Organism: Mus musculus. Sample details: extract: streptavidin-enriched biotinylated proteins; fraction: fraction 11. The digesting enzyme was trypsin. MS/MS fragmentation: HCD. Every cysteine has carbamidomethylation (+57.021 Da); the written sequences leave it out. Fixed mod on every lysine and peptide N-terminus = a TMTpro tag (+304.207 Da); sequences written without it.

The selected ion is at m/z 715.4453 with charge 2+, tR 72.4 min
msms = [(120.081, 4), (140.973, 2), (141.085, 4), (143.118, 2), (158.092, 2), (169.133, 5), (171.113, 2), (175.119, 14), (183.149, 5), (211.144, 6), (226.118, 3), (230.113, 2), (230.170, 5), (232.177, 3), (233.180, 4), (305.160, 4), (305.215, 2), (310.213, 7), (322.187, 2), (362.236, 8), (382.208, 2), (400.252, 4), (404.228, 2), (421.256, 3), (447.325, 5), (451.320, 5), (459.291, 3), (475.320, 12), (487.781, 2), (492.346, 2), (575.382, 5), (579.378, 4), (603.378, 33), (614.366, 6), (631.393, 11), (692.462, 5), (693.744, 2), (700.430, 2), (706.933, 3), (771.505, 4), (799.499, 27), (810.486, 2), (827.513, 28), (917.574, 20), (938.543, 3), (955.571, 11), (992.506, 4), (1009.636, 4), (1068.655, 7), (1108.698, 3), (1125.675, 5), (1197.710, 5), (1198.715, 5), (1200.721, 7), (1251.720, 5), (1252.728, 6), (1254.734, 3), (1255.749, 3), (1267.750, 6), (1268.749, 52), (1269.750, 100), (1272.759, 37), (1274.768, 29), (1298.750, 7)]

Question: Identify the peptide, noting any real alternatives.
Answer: GLQPVPIVFR
Reliability: 99%
Other possibilities: -

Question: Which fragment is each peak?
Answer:
| m/z | ion |
|---|---|
| 175.119 | y1 |
| 322.187 | y2 |
| 421.256 | y3 |
| 631.393 | y5 |
| 827.513 | y7 |
| 955.571 | y8 |
| 1068.655 | y9 |
| 362.236 | b1 |
| 475.320 | b2 |
| 603.378 | b3 |
| 700.430 | b4 |
| 799.499 | b5 |
| 1009.636 | b7 |
| 1108.698 | b8 |
| 158.092 | y1-NH3 |
| 305.160 | y2-NH3 |
| 404.228 | y3-NH3 |
| 614.366 | y5-NH3 |
| 810.486 | y7-NH3 |
| 938.543 | y8-NH3 |
| 447.325 | a2 |
| 575.382 | a3 |
| 771.505 | a5 |
| 706.933 | parent-NH3++ |
| 310.213 | int(VPI) |
| 120.081 | F immonium |
| 305.215 | whole tag |

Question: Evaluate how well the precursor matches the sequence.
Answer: The calculated m/z is 715.4462, so the error is -1.2 ppm.